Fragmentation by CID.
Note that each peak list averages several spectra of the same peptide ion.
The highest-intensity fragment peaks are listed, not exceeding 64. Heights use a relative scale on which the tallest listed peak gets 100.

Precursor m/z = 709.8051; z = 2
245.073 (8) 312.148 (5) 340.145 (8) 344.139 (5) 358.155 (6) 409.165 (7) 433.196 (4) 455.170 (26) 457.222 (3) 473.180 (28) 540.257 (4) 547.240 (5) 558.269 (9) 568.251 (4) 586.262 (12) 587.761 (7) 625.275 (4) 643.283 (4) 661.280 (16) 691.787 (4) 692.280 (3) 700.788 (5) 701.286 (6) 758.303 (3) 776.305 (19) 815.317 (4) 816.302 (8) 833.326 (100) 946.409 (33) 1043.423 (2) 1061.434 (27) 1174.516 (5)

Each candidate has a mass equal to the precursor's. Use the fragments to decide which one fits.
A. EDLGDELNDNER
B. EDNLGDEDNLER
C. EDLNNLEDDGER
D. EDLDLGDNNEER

Best fit: D

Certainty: very strong, 99%
Fragment assignments: 833.326 = y7; 946.409 = y8; 473.180 = b4; 1061.434 = y9; 455.170 = b4-H2O; 776.305 = y6; 661.280 = y5; 586.262 = b5; 558.269 = a5; 245.073 = b2; 816.302 = y7-NH3; 340.145 = b3-H2O; 587.761 = y10 2+; 701.286 = precursor-NH3 2+; 358.155 = b3; 700.788 = precursor-H2O 2+; 547.240 = y4; 1174.516 = y10; 344.139 = internal DLD; 433.196 = y3; 568.251 = b5-H2O; 815.317 = y7-H2O; 643.283 = b6; 625.275 = b6-H2O; 758.303 = b7; 457.222 = internal DLDL; 1043.423 = y9-H2O